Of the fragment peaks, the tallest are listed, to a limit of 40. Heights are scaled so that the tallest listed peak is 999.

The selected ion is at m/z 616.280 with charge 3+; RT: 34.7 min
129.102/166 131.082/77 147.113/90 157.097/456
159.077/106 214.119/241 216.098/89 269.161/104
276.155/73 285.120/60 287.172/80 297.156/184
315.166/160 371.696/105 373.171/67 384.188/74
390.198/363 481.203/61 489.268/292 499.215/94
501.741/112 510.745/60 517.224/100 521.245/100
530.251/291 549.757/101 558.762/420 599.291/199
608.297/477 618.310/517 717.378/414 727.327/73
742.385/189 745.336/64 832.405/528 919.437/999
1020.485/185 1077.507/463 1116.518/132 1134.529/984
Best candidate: KMDESEANEAPAGEAAAR (prob. 60%); AKDQNESLDEEMFYK (prob. 5%)
Precursor neutral mass: 1845.818 Da
Annotation (top candidate):
mz,ion
742.385,y8
371.696,y8^2

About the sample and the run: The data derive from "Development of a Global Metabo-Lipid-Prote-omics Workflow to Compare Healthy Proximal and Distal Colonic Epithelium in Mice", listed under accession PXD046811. organism=Mus musculus. Experimental condition: genotype: wild type; health: healthy. The digestion used trypsin. The peptide ions were fragmented by HCD; the mass spectrometer was Q Exactive HF-X.